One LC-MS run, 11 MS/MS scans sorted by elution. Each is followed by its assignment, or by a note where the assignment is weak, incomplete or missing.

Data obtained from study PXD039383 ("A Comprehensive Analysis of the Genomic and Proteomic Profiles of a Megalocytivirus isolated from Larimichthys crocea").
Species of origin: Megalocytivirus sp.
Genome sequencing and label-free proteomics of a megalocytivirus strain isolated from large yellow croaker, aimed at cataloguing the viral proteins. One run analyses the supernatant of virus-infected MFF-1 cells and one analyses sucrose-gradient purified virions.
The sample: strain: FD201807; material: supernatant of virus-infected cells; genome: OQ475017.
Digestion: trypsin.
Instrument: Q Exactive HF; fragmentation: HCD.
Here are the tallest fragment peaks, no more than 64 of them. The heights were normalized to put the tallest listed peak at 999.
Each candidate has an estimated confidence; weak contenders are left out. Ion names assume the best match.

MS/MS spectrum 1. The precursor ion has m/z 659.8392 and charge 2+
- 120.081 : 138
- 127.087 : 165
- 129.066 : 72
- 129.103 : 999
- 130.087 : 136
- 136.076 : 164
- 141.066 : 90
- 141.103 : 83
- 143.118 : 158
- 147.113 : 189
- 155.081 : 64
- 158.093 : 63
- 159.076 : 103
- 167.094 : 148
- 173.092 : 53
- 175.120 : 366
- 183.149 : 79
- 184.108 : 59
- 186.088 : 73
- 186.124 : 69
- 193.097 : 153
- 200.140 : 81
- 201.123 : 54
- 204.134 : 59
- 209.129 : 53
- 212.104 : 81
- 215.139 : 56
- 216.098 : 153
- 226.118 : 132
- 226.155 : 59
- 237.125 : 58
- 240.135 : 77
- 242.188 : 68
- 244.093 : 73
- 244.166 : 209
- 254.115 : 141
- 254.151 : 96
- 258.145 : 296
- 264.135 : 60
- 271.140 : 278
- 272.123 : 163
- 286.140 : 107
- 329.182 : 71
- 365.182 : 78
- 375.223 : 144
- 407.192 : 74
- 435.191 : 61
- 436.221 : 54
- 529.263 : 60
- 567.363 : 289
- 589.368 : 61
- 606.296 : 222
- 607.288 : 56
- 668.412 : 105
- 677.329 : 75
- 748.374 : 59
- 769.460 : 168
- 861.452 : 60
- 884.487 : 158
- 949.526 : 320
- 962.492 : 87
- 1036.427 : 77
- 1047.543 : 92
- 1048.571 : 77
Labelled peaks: -
ID: unassigned

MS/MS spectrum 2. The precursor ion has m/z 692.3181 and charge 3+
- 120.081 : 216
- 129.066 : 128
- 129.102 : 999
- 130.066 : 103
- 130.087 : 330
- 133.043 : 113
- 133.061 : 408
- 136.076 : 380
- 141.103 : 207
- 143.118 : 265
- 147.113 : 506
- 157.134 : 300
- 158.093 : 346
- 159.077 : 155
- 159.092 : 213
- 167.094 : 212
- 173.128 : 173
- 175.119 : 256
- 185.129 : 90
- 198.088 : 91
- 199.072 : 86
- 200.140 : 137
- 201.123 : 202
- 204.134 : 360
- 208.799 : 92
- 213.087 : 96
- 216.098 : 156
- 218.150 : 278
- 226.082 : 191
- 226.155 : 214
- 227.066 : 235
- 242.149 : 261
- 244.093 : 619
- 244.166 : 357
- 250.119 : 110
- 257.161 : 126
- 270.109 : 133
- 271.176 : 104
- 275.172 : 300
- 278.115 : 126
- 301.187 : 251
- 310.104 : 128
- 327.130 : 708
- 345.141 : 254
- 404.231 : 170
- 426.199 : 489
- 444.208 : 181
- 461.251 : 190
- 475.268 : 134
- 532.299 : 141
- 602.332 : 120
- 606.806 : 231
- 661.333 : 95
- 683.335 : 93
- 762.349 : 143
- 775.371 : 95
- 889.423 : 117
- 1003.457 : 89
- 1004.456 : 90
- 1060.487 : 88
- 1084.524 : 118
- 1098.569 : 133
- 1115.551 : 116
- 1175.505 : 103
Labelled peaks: 147.113 -> y1, 218.150 -> y2, 404.231 -> y3, 475.268 -> y4, 661.333 -> y5, 775.371 -> y6, 889.423 -> y7, 1003.457 -> y8, 1060.487 -> y9, 1175.505 -> y10, 244.093 -> b2, 345.141 -> b3, 444.208 -> b4, 129.102 -> y1-H2O, 130.087 -> y1-NH3, 200.140 -> y2-H2O, 201.123 -> y2-NH3, 226.082 -> b2-H2O, 227.066 -> b2-NH3, 327.130 -> b3-H2O, 426.199 -> b4-H2O, 216.098 -> a2, 159.092 -> imm. W, 1004.456 -> y8 13C
ID: DQTVIQNTDGNNNE(cam)AWAK
Posterior probability: 0.75

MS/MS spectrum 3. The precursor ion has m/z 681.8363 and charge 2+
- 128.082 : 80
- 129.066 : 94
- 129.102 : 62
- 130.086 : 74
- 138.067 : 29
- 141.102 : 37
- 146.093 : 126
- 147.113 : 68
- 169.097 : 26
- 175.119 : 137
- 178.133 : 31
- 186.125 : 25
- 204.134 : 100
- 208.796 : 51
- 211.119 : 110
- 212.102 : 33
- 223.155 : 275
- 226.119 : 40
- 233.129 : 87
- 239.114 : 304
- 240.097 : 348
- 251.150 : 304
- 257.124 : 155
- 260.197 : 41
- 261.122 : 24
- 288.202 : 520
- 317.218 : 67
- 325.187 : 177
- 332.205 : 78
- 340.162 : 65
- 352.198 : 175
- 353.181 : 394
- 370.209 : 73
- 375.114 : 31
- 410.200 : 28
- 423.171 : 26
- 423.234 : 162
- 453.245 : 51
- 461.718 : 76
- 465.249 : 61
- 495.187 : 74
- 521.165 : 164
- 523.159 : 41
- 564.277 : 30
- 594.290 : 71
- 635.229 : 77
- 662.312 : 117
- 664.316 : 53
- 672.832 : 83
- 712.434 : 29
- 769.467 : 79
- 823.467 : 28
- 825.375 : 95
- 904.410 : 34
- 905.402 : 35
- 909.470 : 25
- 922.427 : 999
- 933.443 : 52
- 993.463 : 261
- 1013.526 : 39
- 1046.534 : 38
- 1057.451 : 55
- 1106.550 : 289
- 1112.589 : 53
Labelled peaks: 175.119 -> y1, 288.202 -> y2, 662.312 -> y5, 825.375 -> y6, 922.427 -> y7, 461.718 -> y7^2, 993.463 -> y8, 1106.550 -> y9, 257.124 -> b2, 370.209 -> b3, 904.410 -> y7-H2O, 905.402 -> y7-NH3, 239.114 -> b2-H2O, 240.097 -> b2-NH3, 352.198 -> b3-H2O, 353.181 -> b3-NH3, 423.234 -> b4-H2O, 1057.451 -> b9-H2O, 672.832 -> p-H2O^2, 141.102 -> internal AP-CO, 169.097 -> internal AP, 233.129 -> internal PY-CO, 261.122 -> internal PY, 375.114 -> internal SD(cam)D, 635.229 -> internal PYSD(cam)D
ID: QQLAPYSD(cam)DLR
Posterior probability: 0.35
Could also be: QQLAPYSDD(cam)LR (prob. 0.35)
Localization is not certain.

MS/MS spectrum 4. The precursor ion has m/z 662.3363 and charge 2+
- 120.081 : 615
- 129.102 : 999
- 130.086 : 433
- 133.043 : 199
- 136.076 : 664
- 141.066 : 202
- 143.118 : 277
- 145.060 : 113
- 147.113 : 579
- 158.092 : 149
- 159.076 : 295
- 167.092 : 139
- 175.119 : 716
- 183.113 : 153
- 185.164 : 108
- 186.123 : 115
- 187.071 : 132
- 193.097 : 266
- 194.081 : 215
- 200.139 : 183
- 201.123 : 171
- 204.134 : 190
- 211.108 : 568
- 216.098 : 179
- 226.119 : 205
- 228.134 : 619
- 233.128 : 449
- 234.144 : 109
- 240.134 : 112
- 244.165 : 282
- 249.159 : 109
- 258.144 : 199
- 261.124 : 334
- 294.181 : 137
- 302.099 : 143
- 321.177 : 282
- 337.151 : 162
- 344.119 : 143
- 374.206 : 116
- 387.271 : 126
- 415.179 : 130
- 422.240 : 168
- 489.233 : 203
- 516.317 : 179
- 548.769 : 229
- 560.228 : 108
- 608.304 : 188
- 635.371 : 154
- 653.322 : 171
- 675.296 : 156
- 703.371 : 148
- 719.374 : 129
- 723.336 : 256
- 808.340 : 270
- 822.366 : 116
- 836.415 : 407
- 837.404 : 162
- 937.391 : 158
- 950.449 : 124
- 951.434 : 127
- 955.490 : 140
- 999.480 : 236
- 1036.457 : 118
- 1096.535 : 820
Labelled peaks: 147.113 -> y1, 422.240 -> y3, 608.304 -> y4, 723.336 -> y5, 836.415 -> y6, 999.480 -> y7, 1096.535 -> y8, 548.769 -> y8^2, 228.134 -> b2, 129.102 -> y1-H2O, 130.086 -> y1-NH3, 258.144 -> y2-NH3, 211.108 -> b2-NH3, 200.139 -> a2, 653.322 -> p-H2O^2, 374.206 -> internal PYL, 415.179 -> internal LDE(cam), 489.233 -> internal PYLD, 675.296 -> internal PYLDE(cam), 822.366 -> internal PYLDE(cam)F, 120.081 -> imm. F, 136.076 -> imm. Y
ID: VQPYLDE(cam)FQK
Posterior probability: 0.70

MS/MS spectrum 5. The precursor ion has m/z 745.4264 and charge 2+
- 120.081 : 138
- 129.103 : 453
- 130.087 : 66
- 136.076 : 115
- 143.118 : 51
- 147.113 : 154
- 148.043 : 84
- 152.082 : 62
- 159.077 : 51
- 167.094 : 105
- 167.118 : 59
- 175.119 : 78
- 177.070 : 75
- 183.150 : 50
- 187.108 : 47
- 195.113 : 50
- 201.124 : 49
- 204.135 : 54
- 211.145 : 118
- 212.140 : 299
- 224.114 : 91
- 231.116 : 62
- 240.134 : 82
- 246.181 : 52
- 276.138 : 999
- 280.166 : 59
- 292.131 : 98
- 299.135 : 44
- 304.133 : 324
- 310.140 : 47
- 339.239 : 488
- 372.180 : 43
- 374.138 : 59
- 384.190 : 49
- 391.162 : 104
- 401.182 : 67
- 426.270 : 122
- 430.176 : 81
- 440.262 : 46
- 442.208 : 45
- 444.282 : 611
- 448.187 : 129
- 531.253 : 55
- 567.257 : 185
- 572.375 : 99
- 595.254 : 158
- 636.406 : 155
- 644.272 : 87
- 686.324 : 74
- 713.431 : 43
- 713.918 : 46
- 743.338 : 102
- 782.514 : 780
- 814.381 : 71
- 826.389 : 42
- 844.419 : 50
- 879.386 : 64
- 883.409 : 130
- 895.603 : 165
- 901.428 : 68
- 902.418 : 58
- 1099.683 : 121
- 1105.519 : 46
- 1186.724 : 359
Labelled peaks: 147.113 -> y1, 246.181 -> y2, 444.282 -> y4, 572.375 -> y5, 782.514 -> y7, 895.603 -> y8, 1099.683 -> y10, 1186.724 -> y11, 304.133 -> b2, 391.162 -> b3, 448.187 -> b4, 595.254 -> b5, 129.103 -> y1-H2O, 130.087 -> y1-NH3, 426.270 -> y4-H2O, 240.134 -> b2-CH4SO, 384.190 -> b4-CH4SO, 430.176 -> b4-H2O, 531.253 -> b5-CH4SO, 177.070 -> a1, 276.138 -> a2, 567.257 -> a5, 713.431 -> p-CH4SO^2, 183.150 -> internal IP-CO, 187.108 -> internal VS, 201.124 -> internal TV, 211.145 -> internal IP, 292.131 -> internal SGF, 339.239 -> internal PLK, 636.406 -> internal PLKPTV, 120.081 -> imm. F
ID: (cam)-M(ox)VSGFIPLKPTVK
Posterior probability: 0.70

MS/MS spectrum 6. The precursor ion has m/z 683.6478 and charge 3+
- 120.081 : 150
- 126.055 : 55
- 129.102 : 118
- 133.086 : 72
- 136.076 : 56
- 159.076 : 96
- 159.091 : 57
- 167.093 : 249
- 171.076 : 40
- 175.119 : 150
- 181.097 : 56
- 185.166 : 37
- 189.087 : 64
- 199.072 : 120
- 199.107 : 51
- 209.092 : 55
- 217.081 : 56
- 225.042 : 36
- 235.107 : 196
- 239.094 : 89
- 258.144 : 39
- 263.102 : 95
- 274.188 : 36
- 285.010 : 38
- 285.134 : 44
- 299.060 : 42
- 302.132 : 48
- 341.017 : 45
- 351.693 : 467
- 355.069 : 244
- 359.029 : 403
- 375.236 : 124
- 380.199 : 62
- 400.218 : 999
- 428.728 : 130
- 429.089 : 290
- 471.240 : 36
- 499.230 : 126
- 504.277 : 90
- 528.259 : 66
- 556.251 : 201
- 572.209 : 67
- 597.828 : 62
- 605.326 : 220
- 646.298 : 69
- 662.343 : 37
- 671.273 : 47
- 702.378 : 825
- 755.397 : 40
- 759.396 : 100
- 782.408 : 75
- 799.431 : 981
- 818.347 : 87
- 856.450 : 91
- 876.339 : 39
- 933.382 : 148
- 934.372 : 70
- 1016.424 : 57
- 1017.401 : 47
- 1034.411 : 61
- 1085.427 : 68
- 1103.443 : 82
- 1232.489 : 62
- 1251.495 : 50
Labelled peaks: 175.119 -> y1, 274.188 -> y2, 375.236 -> y3, 504.277 -> y4, 605.326 -> y5, 702.378 -> y6, 351.693 -> y6^2, 799.431 -> y7, 400.218 -> y7^2, 263.102 -> b2, 499.230 -> b4, 646.298 -> b5, 818.347 -> b6, 933.382 -> b7, 782.408 -> y7-NH3, 1103.443 -> b9-H2O, 1232.489 -> b10-H2O, 235.107 -> a2, 171.076 -> internal TS-H2O, 181.097 -> internal PT-H2O, 189.087 -> internal TS, 199.072 -> internal DT-H2O, 199.107 -> internal PT, 217.081 -> internal DT, 285.134 -> internal HF, 556.251 -> internal VHFD(cam), 572.209 -> internal HFD(cam)D, 120.081 -> imm. F
ID: DFVHFD(cam)DTSEPPTETVR
Posterior probability: 0.65
Could also be: DFVH(cam)FDDTSEPPTETVR (prob. 0.05)
Localization is not certain.

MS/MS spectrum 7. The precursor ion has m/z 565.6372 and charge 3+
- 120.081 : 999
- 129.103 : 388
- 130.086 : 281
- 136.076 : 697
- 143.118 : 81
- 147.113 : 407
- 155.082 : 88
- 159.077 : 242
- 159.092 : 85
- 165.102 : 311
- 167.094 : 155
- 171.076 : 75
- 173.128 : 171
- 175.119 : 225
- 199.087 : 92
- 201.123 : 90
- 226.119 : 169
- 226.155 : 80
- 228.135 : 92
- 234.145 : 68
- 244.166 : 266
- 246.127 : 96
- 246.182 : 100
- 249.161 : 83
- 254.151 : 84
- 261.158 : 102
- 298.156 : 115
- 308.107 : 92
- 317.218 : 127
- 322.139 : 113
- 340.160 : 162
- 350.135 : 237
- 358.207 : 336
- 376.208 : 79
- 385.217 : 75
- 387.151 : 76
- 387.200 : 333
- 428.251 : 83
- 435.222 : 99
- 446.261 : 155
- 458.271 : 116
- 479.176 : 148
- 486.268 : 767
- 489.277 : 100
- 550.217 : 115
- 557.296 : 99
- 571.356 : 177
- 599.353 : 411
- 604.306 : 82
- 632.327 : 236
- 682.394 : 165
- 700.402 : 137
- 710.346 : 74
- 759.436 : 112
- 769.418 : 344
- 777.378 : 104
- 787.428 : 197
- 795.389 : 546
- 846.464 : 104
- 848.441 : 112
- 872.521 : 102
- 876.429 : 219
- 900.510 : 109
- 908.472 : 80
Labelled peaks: 147.113 -> y1, 246.182 -> y2, 317.218 -> y3, 446.261 -> y4, 632.327 -> y5, 795.389 -> y6, 908.472 -> y7, 387.200 -> b3, 486.268 -> b4, 599.353 -> b5, 700.402 -> b6, 787.428 -> b7, 900.510 -> b8, 129.103 -> y1-H2O, 130.086 -> y1-NH3, 428.251 -> y4-H2O, 777.378 -> y6-H2O, 682.394 -> b6-H2O, 769.418 -> b7-H2O, 385.217 -> b7-H2O^2, 458.271 -> a4, 571.356 -> a5, 759.436 -> a7, 872.521 -> a8, 173.128 -> internal SL-CO, 201.123 -> internal SL, 322.139 -> internal YE(cam)-CO, 350.135 -> internal YE(cam), 387.151 -> internal E(cam)EA, 479.176 -> internal YE(cam)E, 550.217 -> internal YE(cam)EA, 136.076 -> imm. Y
ID: RTEVLTSLYE(cam)EAVK
Posterior probability: 0.75

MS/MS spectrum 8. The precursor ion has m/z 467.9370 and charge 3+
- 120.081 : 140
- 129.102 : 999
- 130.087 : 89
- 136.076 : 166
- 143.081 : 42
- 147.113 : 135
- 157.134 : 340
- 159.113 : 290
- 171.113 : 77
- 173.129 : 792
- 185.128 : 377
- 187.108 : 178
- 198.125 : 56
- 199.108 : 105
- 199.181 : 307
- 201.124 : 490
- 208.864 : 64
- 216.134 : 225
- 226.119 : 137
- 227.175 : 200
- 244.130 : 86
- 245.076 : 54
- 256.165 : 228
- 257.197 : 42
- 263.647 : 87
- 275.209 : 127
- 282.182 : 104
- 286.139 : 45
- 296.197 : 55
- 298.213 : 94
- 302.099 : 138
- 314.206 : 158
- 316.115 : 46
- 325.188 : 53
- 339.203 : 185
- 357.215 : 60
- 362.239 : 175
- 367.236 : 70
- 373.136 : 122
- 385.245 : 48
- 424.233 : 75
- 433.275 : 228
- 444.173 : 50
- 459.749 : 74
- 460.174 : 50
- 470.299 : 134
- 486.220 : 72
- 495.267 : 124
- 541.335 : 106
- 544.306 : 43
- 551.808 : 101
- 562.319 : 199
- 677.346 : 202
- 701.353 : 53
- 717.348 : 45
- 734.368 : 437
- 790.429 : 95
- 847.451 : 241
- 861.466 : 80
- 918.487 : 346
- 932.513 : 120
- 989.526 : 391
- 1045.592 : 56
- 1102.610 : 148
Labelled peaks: 147.113 -> y1, 275.209 -> y2, 362.239 -> y3, 433.275 -> y4, 562.319 -> y5, 734.368 -> y6, 847.451 -> y7, 424.233 -> y7^2, 918.487 -> y8, 459.749 -> y8^2, 989.526 -> y9, 495.267 -> y9^2, 1102.610 -> y10, 551.808 -> y10^2, 187.108 -> b2, 129.102 -> y1-H2O, 130.087 -> y1-NH3, 257.197 -> y2-H2O, 544.306 -> y5-H2O, 717.348 -> y6-NH3, 282.182 -> b3-H2O, 159.113 -> a2, 256.165 -> internal LAA, 296.197 -> internal SIL-H2O, 298.213 -> internal ILA, 314.206 -> internal SIL, 373.136 -> internal D(cam)EA, 385.245 -> internal SILA, 486.220 -> internal AID(cam)E
ID: VSILAAID(cam)EASKK
Posterior probability: 0.75

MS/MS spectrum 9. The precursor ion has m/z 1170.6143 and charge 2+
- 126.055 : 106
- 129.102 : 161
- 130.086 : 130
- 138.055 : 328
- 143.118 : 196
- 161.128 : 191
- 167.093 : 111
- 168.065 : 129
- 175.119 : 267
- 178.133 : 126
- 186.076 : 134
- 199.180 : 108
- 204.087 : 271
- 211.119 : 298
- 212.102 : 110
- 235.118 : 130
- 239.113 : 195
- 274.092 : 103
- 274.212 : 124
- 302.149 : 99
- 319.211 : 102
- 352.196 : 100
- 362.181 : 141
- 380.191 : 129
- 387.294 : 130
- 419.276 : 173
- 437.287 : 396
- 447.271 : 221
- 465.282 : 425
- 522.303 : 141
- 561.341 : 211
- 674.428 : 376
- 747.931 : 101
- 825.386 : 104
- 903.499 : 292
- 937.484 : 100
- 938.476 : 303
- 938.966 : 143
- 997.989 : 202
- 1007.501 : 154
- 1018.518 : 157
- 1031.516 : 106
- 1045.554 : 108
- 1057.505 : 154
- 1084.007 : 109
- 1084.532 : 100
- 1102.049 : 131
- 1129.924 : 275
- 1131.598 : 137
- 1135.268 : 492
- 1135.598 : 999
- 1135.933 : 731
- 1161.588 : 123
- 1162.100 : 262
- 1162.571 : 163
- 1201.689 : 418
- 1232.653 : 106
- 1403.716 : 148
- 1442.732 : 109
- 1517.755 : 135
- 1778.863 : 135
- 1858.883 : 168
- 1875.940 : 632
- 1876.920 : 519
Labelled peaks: 561.341 -> y4, 674.428 -> y5, 903.499 -> y7, 1018.518 -> y8, 1131.598 -> y9, 1232.653 -> y10, 1403.716 -> y12, 1517.755 -> y13, 1778.863 -> y15, 1875.940 -> y16, 938.476 -> y16^2, 1057.505 -> y18^2, 465.282 -> b4, 937.484 -> b8, 129.102 -> y1-H2O, 130.086 -> y1-NH3, 1858.883 -> y16-NH3, 997.989 -> y17-H2O^2, 447.271 -> b4-H2O, 825.386 -> b15-NH3^2, 199.180 -> a2, 437.287 -> a4, 1161.588 -> p-H2O^2, 1162.100 -> p-NH3^2, 352.196 -> internal ITH
ID: IITHPNFNGNTLDNDIM(cam)LIK
Posterior probability: 0.40

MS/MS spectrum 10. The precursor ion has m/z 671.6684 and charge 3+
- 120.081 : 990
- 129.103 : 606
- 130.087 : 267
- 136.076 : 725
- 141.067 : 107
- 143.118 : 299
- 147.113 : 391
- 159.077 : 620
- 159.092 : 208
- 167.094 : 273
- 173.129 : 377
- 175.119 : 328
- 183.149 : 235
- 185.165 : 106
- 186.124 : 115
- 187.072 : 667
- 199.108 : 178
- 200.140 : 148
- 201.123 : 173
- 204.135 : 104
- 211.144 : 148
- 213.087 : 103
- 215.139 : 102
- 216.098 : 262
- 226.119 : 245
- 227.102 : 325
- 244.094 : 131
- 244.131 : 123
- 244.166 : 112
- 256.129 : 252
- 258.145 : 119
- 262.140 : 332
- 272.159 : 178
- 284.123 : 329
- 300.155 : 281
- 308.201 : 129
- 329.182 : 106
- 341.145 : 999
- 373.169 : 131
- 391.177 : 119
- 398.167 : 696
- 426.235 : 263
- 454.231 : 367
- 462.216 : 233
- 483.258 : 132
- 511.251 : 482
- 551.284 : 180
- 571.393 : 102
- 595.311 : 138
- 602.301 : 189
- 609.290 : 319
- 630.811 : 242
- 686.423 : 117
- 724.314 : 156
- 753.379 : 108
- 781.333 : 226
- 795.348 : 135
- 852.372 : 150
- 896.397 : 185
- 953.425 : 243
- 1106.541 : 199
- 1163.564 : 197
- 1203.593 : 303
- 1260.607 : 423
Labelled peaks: 147.113 -> y1, 262.140 -> y2, 391.177 -> y3, 462.216 -> y4, 609.290 -> y5, 781.333 -> y6, 852.372 -> y7, 953.425 -> y8, 1163.564 -> y10, 1260.607 -> y11, 630.811 -> y11^2, 187.072 -> b2, 300.155 -> b3, 753.379 -> b7, 129.103 -> y1-H2O, 130.087 -> y1-NH3, 244.131 -> y2-H2O, 373.169 -> y3-H2O, 159.077 -> a2, 272.159 -> a3, 341.145 -> internal PEN, 454.231 -> internal IPEN, 551.284 -> internal PENLP, 120.081 -> imm. F
ID: DAIPENLPPLTAD(cam)FAEDK
Posterior probability: 0.65

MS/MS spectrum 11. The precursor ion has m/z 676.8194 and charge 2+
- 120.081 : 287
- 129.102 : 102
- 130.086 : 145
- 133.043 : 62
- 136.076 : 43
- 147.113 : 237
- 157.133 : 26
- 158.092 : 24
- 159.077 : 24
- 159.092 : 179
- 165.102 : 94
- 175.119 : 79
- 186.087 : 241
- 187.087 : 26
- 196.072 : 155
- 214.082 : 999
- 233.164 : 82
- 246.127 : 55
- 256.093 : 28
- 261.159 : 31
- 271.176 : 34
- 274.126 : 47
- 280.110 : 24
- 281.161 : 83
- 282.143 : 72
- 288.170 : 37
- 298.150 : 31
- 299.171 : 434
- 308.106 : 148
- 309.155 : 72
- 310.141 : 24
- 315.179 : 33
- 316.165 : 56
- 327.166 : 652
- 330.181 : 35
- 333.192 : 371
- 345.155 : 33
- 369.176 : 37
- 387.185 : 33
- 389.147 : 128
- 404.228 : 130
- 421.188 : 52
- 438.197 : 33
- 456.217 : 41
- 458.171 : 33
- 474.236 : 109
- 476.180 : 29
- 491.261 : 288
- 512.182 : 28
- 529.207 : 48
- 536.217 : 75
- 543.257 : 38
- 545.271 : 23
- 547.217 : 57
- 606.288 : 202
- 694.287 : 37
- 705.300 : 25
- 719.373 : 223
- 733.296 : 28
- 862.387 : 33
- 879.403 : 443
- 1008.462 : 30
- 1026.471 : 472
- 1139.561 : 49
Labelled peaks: 147.113 -> y1, 333.192 -> y2, 404.228 -> y3, 491.261 -> y4, 606.288 -> y5, 719.373 -> y6, 879.403 -> y7, 1026.471 -> y8, 1139.561 -> y9, 214.082 -> b2, 327.166 -> b3, 474.236 -> b4, 129.102 -> y1-H2O, 130.086 -> y1-NH3, 315.179 -> y2-H2O, 316.165 -> y2-NH3, 1008.462 -> y8-H2O, 196.072 -> b2-H2O, 309.155 -> b3-H2O, 310.141 -> b3-NH3, 186.087 -> a2, 299.171 -> a3, 159.077 -> internal SA, 233.164 -> internal LF-CO, 261.159 -> internal LF, 280.110 -> internal FC(cam)-CO, 308.106 -> internal FC(cam), 345.155 -> internal SAW, 387.185 -> internal LDSA, 389.147 -> internal C(cam)LD, 421.188 -> internal LFC(cam), 476.180 -> internal C(cam)LDS, 536.217 -> internal FC(cam)LD, 120.081 -> imm. F, 133.043 -> imm. C(cam), 159.092 -> imm. W
ID: (fo)-NALFC(cam)LDSAWK
Posterior probability: 0.80